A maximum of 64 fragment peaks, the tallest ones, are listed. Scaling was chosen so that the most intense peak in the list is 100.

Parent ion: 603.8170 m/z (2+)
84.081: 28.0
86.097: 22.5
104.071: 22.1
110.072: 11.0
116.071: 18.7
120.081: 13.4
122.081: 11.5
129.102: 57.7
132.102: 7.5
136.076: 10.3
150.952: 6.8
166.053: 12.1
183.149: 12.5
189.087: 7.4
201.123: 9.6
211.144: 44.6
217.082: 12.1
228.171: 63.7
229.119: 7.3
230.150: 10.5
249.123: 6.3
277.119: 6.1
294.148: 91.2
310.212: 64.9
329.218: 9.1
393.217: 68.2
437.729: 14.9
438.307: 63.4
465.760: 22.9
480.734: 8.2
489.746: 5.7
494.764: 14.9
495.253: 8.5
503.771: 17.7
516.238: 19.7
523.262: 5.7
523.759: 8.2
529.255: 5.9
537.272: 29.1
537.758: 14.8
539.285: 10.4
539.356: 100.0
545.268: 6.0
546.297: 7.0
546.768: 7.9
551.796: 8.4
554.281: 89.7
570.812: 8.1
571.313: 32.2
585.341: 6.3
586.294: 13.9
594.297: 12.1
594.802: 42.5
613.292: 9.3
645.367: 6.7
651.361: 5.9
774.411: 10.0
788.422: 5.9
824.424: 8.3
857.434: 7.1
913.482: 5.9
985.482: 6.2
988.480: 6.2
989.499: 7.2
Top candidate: FEREVGRQSV
Conf.: 0.90
PTMs: none
Error: +3.4 ppm
Matched intensity: 12%
Backbone bonds with an ion: 6 of 9
Organism: Homo sapiens
Neutral mass: 1205.619 Da
Peak identities: y(5) 546.297; y(6) 645.367; y(7) 774.411; y(8)++ 465.760; b(2) 277.119; b(7)++ 437.729; b(9)++ 545.268; y(8)-NH3 913.482; b(7)-NH3 857.434; b(8)-NH3 985.482; a(2) 249.123; precursor-H2O++ 594.802; immonium F 120.081

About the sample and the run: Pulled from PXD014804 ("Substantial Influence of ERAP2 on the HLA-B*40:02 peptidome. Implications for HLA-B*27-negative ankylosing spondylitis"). Material from Homo sapiens was analysed. Recorded for this sample: strain: HMy2.C1R transfected with HLA-B*40:02; material: B lymphoblastoid cells; extract: HLA class I-bound peptides (W6/32 immunoaffinity, acid elution). There was no protease digestion in this experiment. Instrument used: Q Exactive. Fragmentation used: HCD.